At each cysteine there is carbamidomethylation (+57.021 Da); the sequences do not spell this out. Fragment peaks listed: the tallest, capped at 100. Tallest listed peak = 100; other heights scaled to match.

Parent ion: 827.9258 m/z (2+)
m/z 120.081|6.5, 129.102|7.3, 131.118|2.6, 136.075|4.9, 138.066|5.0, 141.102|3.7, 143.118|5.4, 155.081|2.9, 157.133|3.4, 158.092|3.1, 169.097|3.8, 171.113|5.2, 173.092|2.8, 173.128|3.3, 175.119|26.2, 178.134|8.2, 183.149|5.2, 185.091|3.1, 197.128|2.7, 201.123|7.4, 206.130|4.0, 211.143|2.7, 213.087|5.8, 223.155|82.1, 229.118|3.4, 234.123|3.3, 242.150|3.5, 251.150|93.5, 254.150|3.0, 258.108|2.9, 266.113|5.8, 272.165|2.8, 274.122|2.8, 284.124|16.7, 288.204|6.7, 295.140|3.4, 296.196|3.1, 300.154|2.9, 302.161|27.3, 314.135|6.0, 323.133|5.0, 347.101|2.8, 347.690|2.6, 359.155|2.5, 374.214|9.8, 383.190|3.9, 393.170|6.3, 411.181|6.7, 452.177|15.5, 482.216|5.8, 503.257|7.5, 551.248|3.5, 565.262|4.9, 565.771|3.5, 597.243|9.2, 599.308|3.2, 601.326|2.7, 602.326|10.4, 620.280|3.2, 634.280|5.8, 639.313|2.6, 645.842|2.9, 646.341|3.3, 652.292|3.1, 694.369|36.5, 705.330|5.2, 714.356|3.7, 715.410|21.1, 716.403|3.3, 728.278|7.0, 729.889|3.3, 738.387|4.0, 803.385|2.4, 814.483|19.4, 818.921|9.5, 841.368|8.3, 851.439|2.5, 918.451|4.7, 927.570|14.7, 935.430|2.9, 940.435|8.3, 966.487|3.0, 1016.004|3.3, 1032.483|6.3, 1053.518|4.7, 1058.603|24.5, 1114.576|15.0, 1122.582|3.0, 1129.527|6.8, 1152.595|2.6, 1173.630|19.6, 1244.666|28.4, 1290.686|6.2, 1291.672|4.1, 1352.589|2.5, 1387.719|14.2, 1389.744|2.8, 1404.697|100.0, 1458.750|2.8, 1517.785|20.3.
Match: HLCADMLVLVEQAR (0.99)
Mods: only the fixed ones; Elemental formula: C70H119N21O21S2; Calculated monoisotopic mass: 1653.8331 Da; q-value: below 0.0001; Protein's organism: Frankia alni
Fragment ions:
- 158.092: y1-NH3
- 175.119: y1
- 201.123: internal-VE-CO
- 223.155: a2
- 229.118: internal-VE
- 251.150: b2
- 258.108: internal-EQ
- 274.122: internal-LC
- 347.101: internal-CAD
- 374.214: y3
- 383.190: a3
- 393.170: b3-H2O
- 411.181: b3
- 482.216: b4
- 503.257: y4
- 597.243: b5
- 602.326: y5
- 715.410: y6
- 728.278: b6
- 814.483: y7
- 818.921: precursor-H2O^2
- 841.368: b7
- 927.570: y8
- 940.435: b8
- 1053.518: b9
- 1058.603: y9
- 1152.595: b10
- 1173.630: y10
- 1244.666: y11
- 1404.697: y12
- 1517.785: y13

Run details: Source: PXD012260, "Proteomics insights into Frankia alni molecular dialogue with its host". In terms of species, the sample is from Frankia alni ACN14a. The proteins underwent trypsin digestion. The instrument was Q Exactive.